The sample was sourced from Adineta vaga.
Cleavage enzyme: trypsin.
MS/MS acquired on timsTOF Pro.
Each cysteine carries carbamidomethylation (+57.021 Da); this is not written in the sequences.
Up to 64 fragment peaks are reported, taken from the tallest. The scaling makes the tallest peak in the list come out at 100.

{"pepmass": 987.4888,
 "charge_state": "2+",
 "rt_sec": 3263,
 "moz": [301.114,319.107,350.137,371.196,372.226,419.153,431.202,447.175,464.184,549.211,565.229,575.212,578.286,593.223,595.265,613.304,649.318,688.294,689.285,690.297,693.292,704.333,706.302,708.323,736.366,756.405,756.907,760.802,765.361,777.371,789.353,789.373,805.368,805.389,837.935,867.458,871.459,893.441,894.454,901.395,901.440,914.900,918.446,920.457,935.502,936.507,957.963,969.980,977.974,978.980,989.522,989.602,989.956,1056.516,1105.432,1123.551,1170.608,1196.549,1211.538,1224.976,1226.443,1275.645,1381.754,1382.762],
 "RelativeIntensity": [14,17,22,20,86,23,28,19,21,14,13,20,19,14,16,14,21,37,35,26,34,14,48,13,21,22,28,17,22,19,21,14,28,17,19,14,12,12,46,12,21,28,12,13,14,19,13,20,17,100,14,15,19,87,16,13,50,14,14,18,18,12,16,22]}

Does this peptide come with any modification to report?
Negative.

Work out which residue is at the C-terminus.
K = lysine.

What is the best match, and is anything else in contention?
ENGYELVIYDSYRPQK
Match confidence: 0.99
Next best: none found

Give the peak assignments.
372.23: y3, 893.44: y7, 1056.52: y8, 1381.75: y11, 301.11: b3, 464.18: b4, 593.22: b5, 706.30: b6, 805.37: b7, 918.45: b8, 1196.55: b10, 575.21: b5-H2O, 688.29: b6-H2O, 689.29: b6-NH3, 901.44: b8-NH3, 565.23: a5, 978.98: precursor-NH3^2, 350.14: internal-GYE, 1382.76: y11 iso1

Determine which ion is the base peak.
It is precursor-NH3^2 at m/z 978.980: the whole peptide after loss of ammonia.

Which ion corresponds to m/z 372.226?
For m/z 372.226, the assignment is y3: the last 3 residues (PQK), charge 1+.